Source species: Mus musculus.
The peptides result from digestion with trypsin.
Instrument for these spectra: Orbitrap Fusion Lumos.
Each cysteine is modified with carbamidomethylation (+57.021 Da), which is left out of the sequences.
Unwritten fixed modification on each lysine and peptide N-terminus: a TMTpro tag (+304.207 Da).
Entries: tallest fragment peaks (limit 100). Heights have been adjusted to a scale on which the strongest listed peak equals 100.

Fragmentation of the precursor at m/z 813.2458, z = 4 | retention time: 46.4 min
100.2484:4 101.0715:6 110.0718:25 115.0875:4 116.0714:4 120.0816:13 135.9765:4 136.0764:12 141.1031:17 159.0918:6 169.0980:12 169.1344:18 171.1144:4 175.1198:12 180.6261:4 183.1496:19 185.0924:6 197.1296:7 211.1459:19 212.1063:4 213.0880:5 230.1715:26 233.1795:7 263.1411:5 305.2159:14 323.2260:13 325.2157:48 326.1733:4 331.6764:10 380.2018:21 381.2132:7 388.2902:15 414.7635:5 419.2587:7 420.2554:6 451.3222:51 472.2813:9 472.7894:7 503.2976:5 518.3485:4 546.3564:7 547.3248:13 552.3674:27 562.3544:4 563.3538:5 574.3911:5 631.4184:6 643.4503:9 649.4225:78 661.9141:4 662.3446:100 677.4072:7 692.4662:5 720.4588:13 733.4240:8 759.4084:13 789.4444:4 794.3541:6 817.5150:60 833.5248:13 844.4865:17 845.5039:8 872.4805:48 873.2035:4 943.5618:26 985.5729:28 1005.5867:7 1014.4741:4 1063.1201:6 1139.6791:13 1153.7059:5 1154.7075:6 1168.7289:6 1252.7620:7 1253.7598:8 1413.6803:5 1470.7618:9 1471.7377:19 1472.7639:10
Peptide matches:
1. NQDPIIPVPLKGQDPLVPAPTK [0.99]
Mods: only the fixed ones | Molecular formula: C131[13C]21H252N30[15N]6O40 | Theoretical neutral mass: 3248.9318 Da | Mass error: +6.8 ppm | Intensity explained: 62% | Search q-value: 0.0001 | Protein match: Microtubule-associated protein 6 (Map6, Q7TSJ2) | Taxon: Mus musculus | Neutral mass: 3248.954 Da
Peak assignments:
101.0715: imm. Q
141.1031: internal PA-CO
169.0980: internal PA
169.1344: internal PV-CO
183.1496: internal PI-CO
185.0924: internal DP-CO
197.1296: internal PV
211.1459: internal PI
213.0880: internal DP
305.2159: cleaved tag
325.2157: y3^2
326.1733: internal DPI
419.2587: b1
451.3222: y1
547.3248: b2
552.3674: y2
631.4184: y3-H2O
643.4503: internal PLK
649.4225: y3
662.3446: b3
720.4588: y4
733.4240: internal KGQD
759.4084: b4
817.5150: y5
844.4865: a5
872.4805: b5
943.5618: internal PLKGQD
985.5729: b6